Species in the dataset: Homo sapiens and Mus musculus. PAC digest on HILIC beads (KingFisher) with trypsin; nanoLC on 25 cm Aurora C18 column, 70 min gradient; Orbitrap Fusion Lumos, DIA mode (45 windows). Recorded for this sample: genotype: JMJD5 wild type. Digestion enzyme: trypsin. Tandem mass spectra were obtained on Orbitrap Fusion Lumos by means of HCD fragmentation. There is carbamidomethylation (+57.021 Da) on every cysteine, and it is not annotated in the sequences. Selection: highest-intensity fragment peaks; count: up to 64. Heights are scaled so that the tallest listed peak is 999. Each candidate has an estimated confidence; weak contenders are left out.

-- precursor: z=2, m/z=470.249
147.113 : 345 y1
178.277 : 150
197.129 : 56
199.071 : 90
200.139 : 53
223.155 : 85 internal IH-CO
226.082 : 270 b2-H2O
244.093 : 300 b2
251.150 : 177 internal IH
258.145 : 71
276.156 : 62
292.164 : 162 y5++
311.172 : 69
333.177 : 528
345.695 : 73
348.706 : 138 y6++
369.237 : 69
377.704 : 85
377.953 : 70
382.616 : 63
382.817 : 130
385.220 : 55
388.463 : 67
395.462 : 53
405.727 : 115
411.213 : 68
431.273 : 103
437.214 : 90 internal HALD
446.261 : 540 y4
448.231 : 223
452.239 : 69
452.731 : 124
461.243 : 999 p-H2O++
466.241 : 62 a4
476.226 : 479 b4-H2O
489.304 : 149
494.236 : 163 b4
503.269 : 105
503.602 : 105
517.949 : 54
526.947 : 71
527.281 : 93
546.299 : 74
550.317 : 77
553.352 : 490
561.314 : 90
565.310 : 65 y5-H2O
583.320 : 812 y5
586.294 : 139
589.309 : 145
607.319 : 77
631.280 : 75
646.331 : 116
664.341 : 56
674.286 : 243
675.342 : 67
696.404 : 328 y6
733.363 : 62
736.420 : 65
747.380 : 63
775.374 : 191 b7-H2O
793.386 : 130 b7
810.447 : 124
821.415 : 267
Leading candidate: NEIHALDK
P(correct): 0.50
Lower-ranked matches: ENIHALDK, probability 0.25; something else, probability 0.25
Observed mass: 938.483 Da